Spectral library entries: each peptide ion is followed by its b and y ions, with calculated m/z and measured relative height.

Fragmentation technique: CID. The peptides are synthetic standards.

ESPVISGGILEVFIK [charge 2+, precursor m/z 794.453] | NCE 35
	260.197 ... 1.1 = y2
	314.135 ... 0.3 = b3
	407.265 ... 10.5 = y3
	413.203 ... 4.3 = b4
	431.276 ... 0.2 = y7^2
	506.334 ... 11.6 = y4
	526.287 ... 13.3 = b5
	531.813 ... 0.1 = y10^2
	588.355 ... 1.5 = y11^2
	613.319 ... 9.4 = b6
	635.376 ... 12.0 = y5
	637.890 ... 0.1 = y12^2
	670.341 ... 4.3 = b7
	686.416 ... 100.0 = y13^2
	727.362 ... 2.1 = b8
	729.932 ... 1.0 = y14^2
	748.460 ... 18.3 = y6
	840.446 ... 5.6 = b9
	861.544 ... 4.1 = y7
	918.566 ... 11.7 = y8
	953.530 ... 7.1 = b10
	975.587 ... 41.3 = y9
	1062.619 ... 90.3 = y10
	1082.573 ... 6.7 = b11
	1175.703 ... 26.6 = y11
	1181.641 ... 8.0 = b12
	1274.772 ... 1.6 = y12
	1328.710 ... 3.5 = b13
	1371.825 ... 2.2 = y13
	1441.794 ... 4.9 = b14

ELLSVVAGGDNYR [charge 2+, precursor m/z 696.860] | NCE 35
	243.134 ... 6.0 = b2
	338.182 ... 9.5 = y2
	341.151 ... 0.3 = y6^2
	356.218 ... 3.8 = b3
	426.204 ... 2.0 = y8^2
	443.250 ... 3.6 = b4
	452.225 ... 7.3 = y3
	519.254 ... 3.7 = y10^2
	542.318 ... 15.3 = b5
	567.252 ... 17.5 = y4
	575.796 ... 12.7 = y11^2
	624.274 ... 41.9 = y5
	632.338 ... 3.3 = y12^2
	641.387 ... 30.2 = b6
	681.295 ... 100.0 = y6
	712.424 ... 12.6 = b7
	752.332 ... 59.8 = y7
	769.445 ... 11.5 = b8
	826.467 ... 6.1 = b9
	851.401 ... 60.6 = y8
	941.494 ... 4.0 = b10
	950.469 ... 10.2 = y9
	1037.501 ... 18.1 = y10
	1055.537 ... 4.4 = b11
	1150.585 ... 5.1 = y11
	1218.600 ... 4.7 = b12
	1263.669 ... 0.2 = y12

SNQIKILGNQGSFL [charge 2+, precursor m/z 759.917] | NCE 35
	279.170 ... 7.7 = y2
	330.141 ... 8.2 = b3
	366.202 ... 1.4 = y3
	399.248 ... 0.5 = b7^2
	423.224 ... 4.1 = y4
	443.225 ... 19.0 = b4
	484.780 ... 0.4 = b9^2
	548.809 ... 0.8 = b10^2
	551.282 ... 12.5 = y5
	571.320 ... 4.5 = b5
	577.320 ... 2.6 = b11^2
	595.351 ... 0.9 = y11^2
	659.380 ... 6.1 = y12^2
	665.325 ... 13.9 = y6
	684.404 ... 28.9 = b6
	694.370 ... 25.7 = b13^2
	716.401 ... 1.8 = y13^2
	722.347 ... 77.5 = y7
	797.488 ... 100.0 = b7
	835.431 ... 27.7 = y8
	854.509 ... 19.3 = b8
	948.515 ... 16.4 = y9
	968.552 ... 13.8 = b9
	1076.610 ... 26.5 = y10
	1096.611 ... 18.6 = b10
	1153.632 ... 6.0 = b11
	1189.694 ... 8.5 = y11
	1240.664 ... 15.5 = b12
	1317.753 ... 1.0 = y12
	1387.733 ... 0.3 = b13
	1431.795 ... 0.1 = y13

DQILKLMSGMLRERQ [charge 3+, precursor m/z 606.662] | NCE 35
	244.093 ... 21.5 = b2
	303.178 ... 3.7 = y2
	351.206 ... 0.6 = y5^2
	356.224 ... 0.9 = b6^2
	357.177 ... 12.4 = b3
	416.727 ... 1.1 = y6^2
	432.220 ... 0.9 = y3
	445.237 ... 2.4 = y7^2
	465.260 ... 0.4 = b8^2
	470.261 ... 3.6 = b4
	488.753 ... 8.0 = y8^2
	554.273 ... 22.3 = y9^2
	559.291 ... 3.0 = b10^2
	588.321 ... 8.3 = y4
	598.356 ... 6.7 = b5
	610.816 ... 5.6 = y10^2
	615.833 ... 0.8 = b11^2
	674.863 ... 65.5 = y11^2
	693.883 ... 2.4 = b12^2
	701.405 ... 0.9 = y5
	711.440 ... 2.9 = b6
	731.405 ... 100.0 = y12^2
	758.405 ... 2.2 = b13^2
	787.947 ... 69.6 = y13^2
	832.446 ... 0.4 = y6
	836.455 ... 9.3 = b14^2
	842.480 ... 0.8 = b7
	889.467 ... 0.4 = y7
	929.512 ... 0.3 = b8
	976.499 ... 0.4 = y8
	986.534 ... 0.5 = b9
	1107.540 ... 0.1 = y9
	1117.574 ... 0.2 = b10
	1220.624 ... 0.1 = y10
	1574.887 ... 0.1 = y13

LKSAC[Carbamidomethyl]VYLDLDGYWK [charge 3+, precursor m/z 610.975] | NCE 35
	242.186 ... 9.2 = b2
	277.142 ... 2.5 = y4^2
	280.647 ... 1.1 = b5^2
	329.218 ... 1.9 = b3
	330.181 ... 4.6 = b6^2
	333.192 ... 13.1 = y2
	391.198 ... 8.3 = y6^2
	400.255 ... 6.6 = b4
	411.713 ... 21.3 = b7^2
	448.711 ... 9.1 = y7^2
	468.255 ... 16.1 = b8^2
	496.255 ... 11.2 = y3
	505.253 ... 26.0 = y8^2
	525.768 ... 60.7 = b9^2
	553.277 ... 39.6 = y4
	560.286 ... 9.5 = b5
	582.310 ... 37.6 = b10^2
	586.785 ... 35.0 = y9^2
	639.824 ... 50.7 = b11^2
	659.354 ... 29.8 = b6
	668.304 ... 78.7 = y5
	668.334 ... 78.7 = b12^2
	716.334 ... 10.9 = y11^2
	749.866 ... 6.3 = b13^2
	751.853 ... 3.7 = y12^2
	781.388 ... 36.6 = y6
	795.369 ... 12.2 = y13^2
	822.418 ... 31.9 = b7
	842.906 ... 24.0 = b14^2
	859.416 ... 6.0 = y14^2
	896.415 ... 100.0 = y7
	935.502 ... 15.8 = b8
	1009.499 ... 41.6 = y8
	1050.529 ... 15.1 = b9
	1163.613 ... 0.5 = b10
	1172.562 ... 4.2 = y9
	1271.631 ... 0.3 = y10
	1431.661 ... 0.4 = y11

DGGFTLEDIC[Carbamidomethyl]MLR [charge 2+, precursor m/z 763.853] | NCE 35
	230.077 ... 3.3 = b3
	288.203 ... 6.5 = y2
	377.146 ... 20.8 = b4
	404.196 ... 0.5 = y6^2
	419.243 ... 11.9 = y3
	478.193 ... 8.9 = b5
	525.260 ... 0.5 = y8^2
	575.783 ... 11.8 = y9^2
	579.274 ... 46.7 = y4
	591.277 ... 15.0 = b6
	649.318 ... 10.9 = y10^2
	677.828 ... 3.1 = y11^2
	692.358 ... 16.2 = y5
	706.339 ... 3.9 = y12^2
	720.320 ... 15.8 = b7
	807.385 ... 43.1 = y6
	835.347 ... 8.8 = b8
	936.428 ... 85.9 = y7
	948.431 ... 19.9 = b9
	1049.512 ... 42.0 = y8
	1108.462 ... 9.1 = b10
	1150.559 ... 100.0 = y9
	1239.502 ... 5.3 = b11
	1297.628 ... 1.1 = y10
	1352.586 ... 13.6 = b12
	1354.649 ... 0.7 = y11

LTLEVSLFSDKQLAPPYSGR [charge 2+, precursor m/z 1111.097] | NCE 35
	319.172 ... 0.5 = y3
	328.223 ... 0.4 = b3
	457.266 ... 1.9 = b4
	482.236 ... 1.9 = y4
	556.334 ... 1.6 = b5
	579.289 ... 4.2 = y5
	616.325 ... 7.1 = y11^2
	617.340 ... 2.1 = b11^2
	643.366 ... 4.2 = b6
	676.341 ... 100.0 = y6
	681.369 ... 0.3 = b12^2
	733.375 ... 1.5 = y13^2
	747.378 ... 23.7 = y7
	756.450 ... 1.9 = b7
	773.430 ... 1.9 = b14^2
	789.917 ... 1.1 = y14^2
	833.433 ... 5.5 = y15^2
	860.462 ... 10.1 = y8
	870.483 ... 3.6 = b16^2
	882.968 ... 4.2 = y16^2
	903.519 ... 8.2 = b8
	947.489 ... 5.5 = y17^2
	952.014 ... 0.9 = b17^2
	988.521 ... 13.3 = y9
	990.551 ... 10.1 = b9
	995.530 ... 1.6 = b18^2
	1004.031 ... 4.7 = y18^2
	1054.555 ... 3.4 = y19^2
	1116.616 ... 6.9 = y10
	1231.643 ... 8.4 = y11
	1233.672 ... 2.8 = b11
	1318.675 ... 17.4 = y12
	1361.731 ... 6.6 = b12
	1465.743 ... 17.5 = y13
	1474.815 ... 10.4 = b13
	1545.852 ... 47.1 = b14
	1578.828 ... 5.5 = y14
	1642.905 ... 1.0 = b15
	1665.859 ... 9.5 = y15
	1739.958 ... 0.1 = b16
	1764.928 ... 1.5 = y16
	1893.970 ... 0.7 = y17
	1903.021 ... 1.2 = b17
	1990.053 ... 1.5 = b18

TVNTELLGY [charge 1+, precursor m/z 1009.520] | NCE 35
	315.166 ... 2.0 = b3
	352.187 ... 0.6 = y3
	416.214 ... 1.6 = b4
	465.271 ... 4.9 = y4
	545.257 ... 14.0 = b5
	594.313 ... 4.6 = y5
	658.341 ... 44.4 = b6
	695.361 ... 7.1 = y6
	771.425 ... 94.9 = b7
	809.404 ... 18.3 = y7
	828.446 ... 100.0 = b8

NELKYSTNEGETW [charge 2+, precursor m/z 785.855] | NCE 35
	244.093 ... 12.8 = b2
	306.145 ... 49.0 = y2
	357.177 ... 39.9 = b3
	368.187 ... 0.2 = b6^2
	435.187 ... 2.9 = y3
	485.272 ... 13.8 = b4
	492.209 ... 13.0 = y4
	540.254 ... 2.2 = b9^2
	568.765 ... 3.9 = b10^2
	621.251 ... 20.8 = y5
	633.286 ... 26.7 = b11^2
	648.335 ... 32.1 = b5
	664.312 ... 15.7 = y11^2
	683.810 ... 88.9 = b12^2
	728.833 ... 8.9 = y12^2
	735.294 ... 58.3 = y6
	735.367 ... 58.3 = b6
	836.342 ... 50.3 = y7
	836.415 ... 50.3 = b7
	923.374 ... 23.4 = y8
	950.458 ... 25.9 = b8
	1079.500 ... 56.8 = b9
	1086.438 ... 52.1 = y9
	1136.522 ... 10.5 = b10
	1214.532 ... 37.6 = y10
	1265.564 ... 100.0 = b11
	1327.616 ... 31.5 = y11
	1366.612 ... 43.1 = b12
	1456.659 ... 0.1 = y12

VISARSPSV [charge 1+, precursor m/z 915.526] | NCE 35
	300.192 ... 1.2 = b3
	302.171 ... 3.6 = y3
	371.229 ... 2.1 = b4
	389.203 ... 3.5 = y4
	527.330 ... 44.3 = b5
	545.304 ... 10.5 = y5
	614.362 ... 25.0 = b6
	616.341 ... 4.2 = y6
	703.373 ... 2.8 = y7
	711.415 ... 2.4 = b7
	798.447 ... 12.6 = b8
	816.457 ... 100.0 = y8

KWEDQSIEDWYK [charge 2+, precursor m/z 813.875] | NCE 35
	310.176 ... 14.5 = y2
	315.182 ... 7.0 = b2
	427.208 ... 6.8 = y6^2
	444.217 ... 10.4 = b7^2
	444.224 ... 10.4 = b3
	496.255 ... 74.5 = y3
	508.738 ... 0.4 = b8^2
	559.251 ... 85.4 = b4
	566.251 ... 2.0 = b9^2
	592.267 ... 0.8 = y9^2
	611.282 ... 69.2 = y4
	659.291 ... 4.7 = b10^2
	687.310 ... 7.6 = b5
	740.325 ... 40.1 = y5
	749.828 ... 25.1 = y11^2
	774.342 ... 4.6 = b6
	853.409 ... 16.7 = y6
	887.426 ... 21.4 = b7
	940.441 ... 42.9 = y7
	1016.468 ... 29.5 = b8
	1068.500 ... 91.0 = y8
	1131.495 ... 100.0 = b9
	1183.527 ... 57.7 = y9
	1312.569 ... 70.7 = y10
	1317.575 ... 34.8 = b10
	1480.638 ... 34.5 = b11
	1498.649 ... 79.8 = y11

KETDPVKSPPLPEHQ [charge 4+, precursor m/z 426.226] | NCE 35
	147.076 ... 2.9 = y1
	180.100 ... 0.1 = b3^2
	207.093 ... 0.1 = y3^2
	237.613 ... 0.1 = b4^2
	255.619 ... 42.7 = y4^2
	258.145 ... 0.2 = b2
	266.817 ... 0.5 = b7^3
	284.135 ... 0.6 = y2
	286.140 ... 0.3 = b5^2
	312.161 ... 0.2 = y5^2
	328.178 ... 7.0 = b9^3
	335.674 ... 0.8 = b6^2
	344.854 ... 1.0 = y9^3
	360.529 ... 90.3 = b10^3
	360.687 ... 90.3 = y6^2
	377.877 ... 0.6 = y10^3
	398.224 ... 23.7 = b11^3
	399.721 ... 2.0 = b7^2
	409.214 ... 3.7 = y7^2
	410.228 ... 4.9 = y11^3
	413.178 ... 4.7 = y3
	448.570 ... 0.4 = y12^3
	452.730 ... 1.0 = y8^2
	474.219 ... 3.1 = b4
	491.764 ... 62.1 = b9^2
	510.231 ... 100.0 = y4
	516.777 ... 1.2 = y9^2
	519.275 ... 8.2 = b14^3
	525.267 ... 10.7 = y14^3
	540.290 ... 47.0 = b10^2
	566.311 ... 3.2 = y10^2
	571.272 ... 0.7 = b5
	596.832 ... 34.5 = b11^2
	623.315 ... 1.2 = y5
	645.359 ... 0.1 = b12^2
	670.341 ... 1.3 = b6
	672.351 ... 0.4 = y12^2
	720.367 ... 0.6 = y6
	778.409 ... 0.1 = b14^2
	798.436 ... 0.1 = b7
	885.468 ... 0.1 = b8